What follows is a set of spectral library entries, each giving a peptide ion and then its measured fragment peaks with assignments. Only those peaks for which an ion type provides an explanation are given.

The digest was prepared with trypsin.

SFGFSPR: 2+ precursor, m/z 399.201
picco 120.08: 39 [imm(F)]
picco 158.09: 3 [y1-NH3]
picco 175.12: 8 [y1]
picco 177.10: 3 [internal-FG-CO]
picco 205.10: 3 [internal-FG]
picco 207.11: 100 [a2]
picco 235.11: 7 [b2]
picco 255.15: 20 [y2-NH3]
picco 272.17: 7 [y2]
picco 274.12: 2 [b3-H2O]
picco 292.13: 2 [b3]
picco 342.18: 6 [y3-NH3]
picco 359.20: 6 [y3]
picco 506.27: 7 [y4]
picco 545.28: 2 [y5-H2O]
picco 546.26: 2 [y5-NH3]
picco 563.29: 71 [y5]
picco 710.37: 1 [y6]
Est. probability: 0.99